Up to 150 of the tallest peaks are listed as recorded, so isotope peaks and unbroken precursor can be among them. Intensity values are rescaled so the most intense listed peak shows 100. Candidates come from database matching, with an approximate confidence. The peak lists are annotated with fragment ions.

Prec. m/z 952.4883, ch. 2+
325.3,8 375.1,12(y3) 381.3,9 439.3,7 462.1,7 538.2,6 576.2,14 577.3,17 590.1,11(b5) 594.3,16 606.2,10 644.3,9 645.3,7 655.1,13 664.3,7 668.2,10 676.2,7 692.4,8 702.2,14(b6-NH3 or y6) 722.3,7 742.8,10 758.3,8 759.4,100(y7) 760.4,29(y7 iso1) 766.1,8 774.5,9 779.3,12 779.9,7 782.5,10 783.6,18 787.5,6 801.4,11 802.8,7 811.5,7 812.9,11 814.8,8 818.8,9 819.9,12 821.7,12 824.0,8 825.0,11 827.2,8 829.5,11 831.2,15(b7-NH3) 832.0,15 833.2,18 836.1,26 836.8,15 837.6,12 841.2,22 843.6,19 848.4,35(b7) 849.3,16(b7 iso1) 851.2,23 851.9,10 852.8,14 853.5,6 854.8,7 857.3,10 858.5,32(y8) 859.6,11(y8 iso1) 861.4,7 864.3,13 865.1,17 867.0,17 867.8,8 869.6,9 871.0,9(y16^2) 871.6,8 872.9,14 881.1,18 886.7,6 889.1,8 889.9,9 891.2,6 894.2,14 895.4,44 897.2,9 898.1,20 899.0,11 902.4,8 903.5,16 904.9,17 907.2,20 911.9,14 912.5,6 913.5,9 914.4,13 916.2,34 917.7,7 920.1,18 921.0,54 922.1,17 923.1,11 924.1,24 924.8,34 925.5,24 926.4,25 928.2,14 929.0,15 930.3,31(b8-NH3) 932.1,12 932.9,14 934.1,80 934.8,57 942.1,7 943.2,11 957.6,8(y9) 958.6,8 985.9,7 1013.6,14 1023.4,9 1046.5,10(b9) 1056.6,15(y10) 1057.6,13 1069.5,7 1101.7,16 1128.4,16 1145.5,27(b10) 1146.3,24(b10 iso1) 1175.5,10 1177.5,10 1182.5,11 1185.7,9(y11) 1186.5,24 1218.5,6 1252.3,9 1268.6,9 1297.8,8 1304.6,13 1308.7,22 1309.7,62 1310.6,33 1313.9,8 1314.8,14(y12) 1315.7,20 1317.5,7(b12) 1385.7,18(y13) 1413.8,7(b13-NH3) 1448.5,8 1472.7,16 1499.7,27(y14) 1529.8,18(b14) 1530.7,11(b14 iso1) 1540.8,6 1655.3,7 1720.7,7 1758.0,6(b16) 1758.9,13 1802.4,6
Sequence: M(diox)QINAEEVVVGDLVEVK
Posterior probability: 90%
Mods: dioxidation on M1
Mass error: +0.6 ppm
Matched intensity: 23%
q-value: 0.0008
Species: Homo sapiens
Order not fixed by the main ion series: Q2-I3, G11-D12, L13-V14, E15-V16

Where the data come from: Sample conditions: organism: Homo sapiens; material: carotid artery tissue extracellular vesicles. Proteins were cut into peptides with trypsin. Mass spectrometer: Orbitrap Fusion Lumos. Fragmentation method: CID. Fragments were measured at unit resolution, so match them within 0.5 m/z.